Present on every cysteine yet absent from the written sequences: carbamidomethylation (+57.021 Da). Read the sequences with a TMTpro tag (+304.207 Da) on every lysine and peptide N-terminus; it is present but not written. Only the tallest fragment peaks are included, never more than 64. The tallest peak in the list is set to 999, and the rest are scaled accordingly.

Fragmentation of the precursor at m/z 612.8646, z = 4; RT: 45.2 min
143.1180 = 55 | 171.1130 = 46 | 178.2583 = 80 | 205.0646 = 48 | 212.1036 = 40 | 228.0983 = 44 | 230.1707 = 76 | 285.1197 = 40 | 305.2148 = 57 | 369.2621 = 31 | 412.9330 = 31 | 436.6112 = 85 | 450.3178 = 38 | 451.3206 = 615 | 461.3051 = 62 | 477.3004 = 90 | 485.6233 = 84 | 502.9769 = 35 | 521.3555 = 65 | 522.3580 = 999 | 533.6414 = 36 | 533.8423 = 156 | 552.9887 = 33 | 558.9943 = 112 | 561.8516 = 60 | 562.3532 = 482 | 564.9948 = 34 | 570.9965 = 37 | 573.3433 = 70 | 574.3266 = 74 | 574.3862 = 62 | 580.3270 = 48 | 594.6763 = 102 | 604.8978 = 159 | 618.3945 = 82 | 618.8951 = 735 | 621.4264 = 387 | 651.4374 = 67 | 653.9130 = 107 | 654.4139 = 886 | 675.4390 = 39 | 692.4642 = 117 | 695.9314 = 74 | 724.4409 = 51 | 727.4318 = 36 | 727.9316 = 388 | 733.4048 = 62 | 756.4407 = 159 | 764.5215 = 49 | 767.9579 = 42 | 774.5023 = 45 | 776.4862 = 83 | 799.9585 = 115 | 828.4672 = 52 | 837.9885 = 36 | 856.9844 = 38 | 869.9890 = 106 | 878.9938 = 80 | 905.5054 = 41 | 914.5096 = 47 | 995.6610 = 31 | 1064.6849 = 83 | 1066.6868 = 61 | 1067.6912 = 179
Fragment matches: 522.3580 y2, 654.4139 b7(2+), 618.8951 b6(2+), 451.3206 y1, 562.3532 b5(2+), 727.9316 b8(2+), 621.4264 y3, 756.4407 b9(2+), 533.8423 b4(2+), 692.4642 y4, 799.9585 b10(2+), 869.9890 b12-H2O(2+), 477.3004 b3(2+), 776.4862 y5-NH3, 878.9938 b12(2+), 1066.6868 b4, 305.2148 whole tag, 143.1180 internal IG-CO, 828.4672 b11(2+), 205.0646 internal M[Oxidation]G, 914.5096 b13(2+), 171.1130 internal IG, 905.5054 b13-H2O(2+), 675.4390 y4-NH3, 369.2621 b1(2+)
Ranking:
1. KSEIGIAM[Oxidation]GSGTAVAK (prob. 99%)
PTMs: oxidation on M8
Monoisotopic mass: 2447.4239 Da
Error: +2.2 ppm
Intensity explained: 70%
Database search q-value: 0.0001
From protein: Sarcoplasmic/endoplasmic reticulum calcium ATPase 2 (Atp2a2, O55143)
Taxon: Mus musculus

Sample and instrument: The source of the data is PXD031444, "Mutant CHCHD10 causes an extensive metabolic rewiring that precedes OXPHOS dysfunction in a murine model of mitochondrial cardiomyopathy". The analysed material came from Mus musculus. Digestion of the proteins employed trypsin. Instrument: Orbitrap Fusion Lumos, HCD.